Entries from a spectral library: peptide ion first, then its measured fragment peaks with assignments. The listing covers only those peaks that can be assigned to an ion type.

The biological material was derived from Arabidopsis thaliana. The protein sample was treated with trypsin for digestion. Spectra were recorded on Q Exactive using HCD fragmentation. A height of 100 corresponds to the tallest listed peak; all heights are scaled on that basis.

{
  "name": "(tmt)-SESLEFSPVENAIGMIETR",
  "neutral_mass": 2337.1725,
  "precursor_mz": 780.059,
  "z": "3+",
  "x": [120.080, 169.133, 175.118, 197.127, 230.170, 276.165, 326.171, 533.278, 646.359, 706.348, 747.405, 775.398, 819.436, 890.473, 922.478, 991.490, 1004.513, 1009.504, 1010.525, 1133.558, 1134.570],
  "abundance": [100, 41, 20, 29, 50, 32, 25, 25, 30, 61, 17, 100, 24, 22, 46, 26, 29, 74, 18, 16, 19],
  "label": ["imm F", "int PV-CO", "y1", "int PV", "intact tag", "y2", "int PVE", "b3", "b4", "y6", "a5", "b5", "y7", "y8", "b6", "b7-H2O", "y9", "b7", "b7 M+1", "y10", "y10 M+1"]
}
Conf.: 99%

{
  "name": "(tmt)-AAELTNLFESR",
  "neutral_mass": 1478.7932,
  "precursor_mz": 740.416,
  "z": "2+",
  "x": [112.088, 120.082, 158.094, 175.121, 230.173, 245.127, 262.154, 273.215, 301.211, 372.253, 501.294, 614.379, 715.430, 829.475, 942.555],
  "abundance": [15, 36, 22, 52, 100, 18, 97, 33, 52, 22, 49, 19, 21, 34, 11],
  "label": ["imm R-NH3", "imm F", "y1-NH3", "y1", "intact tag", "y2-NH3", "y2", "a1", "b1", "b2", "b3", "b4", "b5", "b6", "b7"]
}
Conf.: 99%

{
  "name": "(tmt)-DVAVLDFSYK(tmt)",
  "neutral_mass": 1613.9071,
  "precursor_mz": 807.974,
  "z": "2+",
  "x": [120.083, 136.078, 230.174, 317.207, 345.203, 376.281, 416.278, 444.272, 515.311, 539.347, 614.381, 626.382, 727.467, 773.452, 842.496, 888.481, 1001.567, 1171.673],
  "abundance": [11, 13, 100, 24, 42, 46, 13, 24, 49, 13, 34, 14, 12, 33, 36, 15, 18, 9],
  "label": ["imm F", "imm Y", "intact tag", "a1", "b1", "y1", "a2", "b2", "b3", "y2", "b4", "y3", "b5", "y4", "b6", "y5", "y6", "y8"]
}
Conf.: 99%